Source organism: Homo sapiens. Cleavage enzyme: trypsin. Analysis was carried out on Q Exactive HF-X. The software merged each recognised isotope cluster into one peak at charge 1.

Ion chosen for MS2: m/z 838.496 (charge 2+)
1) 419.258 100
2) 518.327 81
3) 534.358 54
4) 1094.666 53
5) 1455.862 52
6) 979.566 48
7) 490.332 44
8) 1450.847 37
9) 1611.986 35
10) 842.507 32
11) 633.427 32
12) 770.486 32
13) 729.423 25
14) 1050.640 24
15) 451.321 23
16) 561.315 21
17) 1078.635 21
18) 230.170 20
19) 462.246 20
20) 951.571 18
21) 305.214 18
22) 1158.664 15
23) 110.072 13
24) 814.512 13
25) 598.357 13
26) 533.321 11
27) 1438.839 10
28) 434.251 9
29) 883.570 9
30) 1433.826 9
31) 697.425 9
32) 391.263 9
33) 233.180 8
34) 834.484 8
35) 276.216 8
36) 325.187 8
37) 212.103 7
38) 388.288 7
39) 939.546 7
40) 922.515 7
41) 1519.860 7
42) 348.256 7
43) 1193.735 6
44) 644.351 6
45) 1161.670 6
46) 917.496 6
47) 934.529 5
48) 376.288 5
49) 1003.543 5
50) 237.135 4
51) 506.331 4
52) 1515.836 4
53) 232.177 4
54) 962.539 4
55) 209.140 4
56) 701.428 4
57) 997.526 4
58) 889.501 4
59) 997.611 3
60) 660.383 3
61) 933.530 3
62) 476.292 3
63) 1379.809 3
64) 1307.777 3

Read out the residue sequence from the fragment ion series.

The precursor ion at m/z 838.496 carries charge 2+, so its neutral mass is 1674.977 Da.

Take water plus a proton (19.018) as the start and read the y series from the C-terminus:
y1 451.321: +432.303 = K(+304.21)
y2 598.357: +147.036 = M(+15.99)
y3 697.425: +99.068 = V
y4 834.484: +137.059 = H
y ion 1158.664: +324.180 = an unresolved gap
Delta mass, final y ion to intact peptide (MH+): 517.32 = a gap (could be G + R, or N + V, after taking off the terminal +304.21, in either order)

b ladder from the N-terminus, baseline proton = 1.007:
b1 419.258: +418.251 = N with the terminal +304.21
b2 518.327: +99.069 = V
b4 729.423: +211.096 = a gap (could be N + P, in either order)
b5 842.507: +113.084 = L/I
b6 979.566: +137.059 = H
b7 1078.635: +99.069 = V
The whole peptide (MH+ - H2O) lies 579.34 above the last b ion, matching a gap (could be K(+304.21) + M(+15.99), in either order)

Partial sequence: [TMTpro]-NV{211.096}LHVM[Oxidation]K[TMTpro]. Read L as L or I.

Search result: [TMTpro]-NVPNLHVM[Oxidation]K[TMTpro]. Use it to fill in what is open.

211.096: PN, 211.096 by calculation
Total: 1674.974 Da calculated, 1674.977 Da from the precursor.

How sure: 99%
Peak labels: 110.072 imm(H), 209.140 internal-HV-CO, 212.103 internal-PN, 237.135 internal-HV, 305.214 cleaved tag, 325.187 internal-PNL, 391.263 a1, 419.258 b1, 451.321 y1, 462.246 internal-PNLH, 490.332 a2, 518.327 b2, 534.358 y2-CH4SO, 561.315 internal-PNLHV, 598.357 y2, 633.427 y3-CH4SO, 697.425 y3, 701.428 a4, 729.423 b4, 770.486 y4-CH4SO, 814.512 a5, 834.484 y4, 842.507 b5, 883.570 y5-CH4SO, 951.571 a6, 962.539 b6-NH3, 979.566 b6, 997.611 y6-CH4SO, 1050.640 a7, 1078.635 b7, 1094.666 y7-CH4SO, 1158.664 y7, 1161.670 b8-CH4SO, 1193.735 y8-CH4SO